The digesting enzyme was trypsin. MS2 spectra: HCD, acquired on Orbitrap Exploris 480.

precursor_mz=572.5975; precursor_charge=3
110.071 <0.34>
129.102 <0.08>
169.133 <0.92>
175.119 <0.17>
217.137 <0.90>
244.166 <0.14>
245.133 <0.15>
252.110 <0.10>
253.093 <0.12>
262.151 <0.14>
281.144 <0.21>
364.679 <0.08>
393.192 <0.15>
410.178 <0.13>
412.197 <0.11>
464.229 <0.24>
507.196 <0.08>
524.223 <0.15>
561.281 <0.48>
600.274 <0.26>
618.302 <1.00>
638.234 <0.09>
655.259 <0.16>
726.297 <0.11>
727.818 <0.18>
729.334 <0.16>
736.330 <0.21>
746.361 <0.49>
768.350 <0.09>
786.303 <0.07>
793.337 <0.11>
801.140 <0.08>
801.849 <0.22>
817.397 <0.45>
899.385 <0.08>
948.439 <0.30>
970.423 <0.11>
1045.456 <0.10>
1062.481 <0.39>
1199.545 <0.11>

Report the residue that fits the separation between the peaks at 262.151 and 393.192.
gap=131.041; residue=methionine (M); residue mass=131.040

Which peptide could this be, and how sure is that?
IMNGTHNMAQGPAMSR (99%)

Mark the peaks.
110.071: immonium H
175.119: y1
217.137: a2
245.133: b2
252.110: int HN
262.151: y2
281.144: y5^2
364.679: y7-H2O^2
393.192: y3
410.178: int NGTH
464.229: y4
561.281: y5
600.274: y11^2
618.302: y6
727.818: b14^2
729.334: y7-NH3
736.330: y14^2
746.361: y7
768.350: b7
793.337: y15-NH3^2
801.849: y15^2
817.397: y8
899.385: b8
948.439: y9
970.423: b9
1045.456: y10-NH3
1062.481: y10
1199.545: y11